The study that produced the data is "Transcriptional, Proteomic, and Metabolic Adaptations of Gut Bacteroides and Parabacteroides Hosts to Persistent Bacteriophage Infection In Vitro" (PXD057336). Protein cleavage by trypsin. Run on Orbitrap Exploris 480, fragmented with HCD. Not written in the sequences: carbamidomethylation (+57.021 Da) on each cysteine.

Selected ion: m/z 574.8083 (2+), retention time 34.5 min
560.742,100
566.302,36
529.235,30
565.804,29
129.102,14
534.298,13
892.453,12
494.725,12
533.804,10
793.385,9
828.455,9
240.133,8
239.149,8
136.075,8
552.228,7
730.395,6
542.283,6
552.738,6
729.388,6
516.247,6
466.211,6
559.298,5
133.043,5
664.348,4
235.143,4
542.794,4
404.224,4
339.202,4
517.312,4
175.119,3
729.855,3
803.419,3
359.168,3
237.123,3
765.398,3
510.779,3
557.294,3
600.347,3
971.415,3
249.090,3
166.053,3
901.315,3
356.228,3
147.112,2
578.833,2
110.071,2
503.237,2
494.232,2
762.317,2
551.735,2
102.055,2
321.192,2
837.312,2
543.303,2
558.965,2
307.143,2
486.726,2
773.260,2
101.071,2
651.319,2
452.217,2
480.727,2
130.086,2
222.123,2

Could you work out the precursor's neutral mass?
Evaluating 2 × (m/z − 1.00728) gives 1147.602 Da.

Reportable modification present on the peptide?
Yes (oxidation on M5).

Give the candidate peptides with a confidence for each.
  QKVEM[Oxidation]LSAAR	confident

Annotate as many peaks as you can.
[(101.071, "a1"), (102.055, "immonium E"), (175.119, "y1"), (239.149, "b2-H2O"), (240.133, "b2-NH3"), (339.202, "b3-NH3"), (356.228, "b3"), (404.224, "y4"), (510.779, "y9^2"), (517.312, "y5"), (565.804, "precursor-H2O^2"), (566.302, "precursor-NH3^2"), (600.347, "y6-CH4SO"), (664.348, "y6"), (729.388, "y7-CH4SO"), (793.385, "y7"), (828.455, "y8-CH4SO"), (892.453, "y8")]

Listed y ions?
y1, y4, y5, y6, y7, y8 and y9.

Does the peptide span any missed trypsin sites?
1, C-terminal to K2.